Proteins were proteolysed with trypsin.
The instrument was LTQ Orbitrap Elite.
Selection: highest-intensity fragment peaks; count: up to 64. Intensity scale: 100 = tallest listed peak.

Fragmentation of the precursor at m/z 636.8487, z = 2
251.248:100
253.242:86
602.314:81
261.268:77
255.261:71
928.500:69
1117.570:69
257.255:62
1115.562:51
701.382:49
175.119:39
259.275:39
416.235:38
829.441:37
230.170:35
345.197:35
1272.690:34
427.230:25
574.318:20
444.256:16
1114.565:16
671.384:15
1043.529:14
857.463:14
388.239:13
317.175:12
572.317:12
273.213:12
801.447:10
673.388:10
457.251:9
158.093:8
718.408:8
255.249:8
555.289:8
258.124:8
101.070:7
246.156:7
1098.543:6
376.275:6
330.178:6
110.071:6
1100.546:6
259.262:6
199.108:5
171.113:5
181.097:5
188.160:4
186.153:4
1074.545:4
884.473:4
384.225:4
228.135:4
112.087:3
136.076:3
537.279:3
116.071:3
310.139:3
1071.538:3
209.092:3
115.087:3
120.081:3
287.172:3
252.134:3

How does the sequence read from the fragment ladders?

The precursor at m/z 636.8487, charge 2+, has a neutral mass of 1271.683 Da.

y ladder from the C-terminus, baseline water + proton = 19.018:
y1 175.119: +156.101 = R
y2 246.156: +71.037 = A
y4 444.256: +198.100 = tentatively P + T, order unknown
y5 572.317: +128.061 = Q
y6 671.384: +99.067 = V
y7 857.463: +186.079 = W
y8 928.500: +71.037 = A
Mass difference, last y ion to MH+: 344.19 = D with the terminal +229.16

Beginning at a proton (1.007), read the b ions from the N-terminus:
b1 345.197: +344.190 = D with the terminal +229.16
b2 416.235: +71.038 = A
b3 602.314: +186.079 = W
b4 701.382: +99.068 = V
b5 829.441: +128.059 = Q

The steps fix [TMT6plex]-DAWVQ[gap 198.100]AR, where a mass stands for residues that they leave open.

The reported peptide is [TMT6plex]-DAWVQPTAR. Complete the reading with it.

198.100 Da is PT, whose residues add up to 198.100.
Total: 1271.683 Da calculated, 1271.683 Da from the precursor.

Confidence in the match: 99%
Fragment assignments:
* 175.119 = y1 +R
* 246.156 = y2 +A
* 444.256 = y4 +PT
* 572.317 = y5 +Q
* 671.384 = y6 +V
* 857.463 = y7 +W
* 928.500 = y8 +A
* 345.197 = b1 +[TMT6plex]-D
* 416.235 = b2 +A
* 602.314 = b3 +W
* 701.382 = b4 +V
* 829.441 = b5 +Q
* 158.093 = y1-NH3
* 330.178 = y3-NH3
* 427.230 = y4-NH3
* 555.289 = y5-NH3
* 388.239 = a2
* 574.318 = a3
* 673.388 = a4
* 801.447 = a5
* 1272.690 = precursor
* 101.070 = imm(Q)
* 112.087 = imm(R-NH3)
* 230.170 = cleaved tag